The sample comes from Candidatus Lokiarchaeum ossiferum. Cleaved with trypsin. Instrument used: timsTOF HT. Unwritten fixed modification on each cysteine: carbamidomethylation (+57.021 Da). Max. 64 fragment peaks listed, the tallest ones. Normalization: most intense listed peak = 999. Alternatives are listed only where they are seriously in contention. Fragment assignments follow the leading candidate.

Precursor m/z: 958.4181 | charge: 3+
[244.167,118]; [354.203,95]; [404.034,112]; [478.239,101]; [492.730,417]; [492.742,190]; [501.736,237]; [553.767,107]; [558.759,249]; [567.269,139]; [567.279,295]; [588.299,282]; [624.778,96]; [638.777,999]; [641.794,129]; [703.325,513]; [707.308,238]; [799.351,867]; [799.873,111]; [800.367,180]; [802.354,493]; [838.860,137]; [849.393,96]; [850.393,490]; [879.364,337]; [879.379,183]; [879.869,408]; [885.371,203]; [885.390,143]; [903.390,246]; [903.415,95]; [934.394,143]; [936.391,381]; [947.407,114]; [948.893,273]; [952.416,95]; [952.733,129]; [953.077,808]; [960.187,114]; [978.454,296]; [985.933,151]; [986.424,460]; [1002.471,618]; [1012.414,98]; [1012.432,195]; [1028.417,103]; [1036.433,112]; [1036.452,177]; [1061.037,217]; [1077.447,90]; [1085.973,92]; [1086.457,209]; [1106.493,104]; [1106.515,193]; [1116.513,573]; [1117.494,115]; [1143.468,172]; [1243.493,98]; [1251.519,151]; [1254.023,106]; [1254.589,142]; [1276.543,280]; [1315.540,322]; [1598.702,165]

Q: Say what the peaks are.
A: y(2) at 244.167, y(5) at 588.299, y(6) at 703.325, y(7) at 850.393, y(8) at 978.454, y(9) at 1106.515, y(9)++ at 553.767, y(11)++ at 707.308, y(13)++ at 799.351, y(14)++ at 879.364, y(15)++ at 936.391, y(16)++ at 985.933, y(17)++ at 1036.452, b(7) at 802.354, b(8) at 903.390, b(9) at 1002.471, b(9)++ at 501.736, b(10) at 1116.513, b(10)++ at 558.759, b(11) at 1276.543, b(11)++ at 638.777, b(17)++ at 1012.432, b(18)++ at 1085.973, b(19)++ at 1143.468, b(21)++ at 1251.519, b(22)++ at 1315.540, b(8)-H2O at 885.390, b(9)-H2O++ at 492.730, b(18)-NH3++ at 1077.447, prec-H2O+++ at 952.416, prec-NH3+++ at 952.733, y(14)++ 13C at 879.869

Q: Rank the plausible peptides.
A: RADADCLTVNCPSCFQQFDSEQPK (near certain, 99%)

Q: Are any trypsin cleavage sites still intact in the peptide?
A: The chain stayed uncut after R1, which makes 1.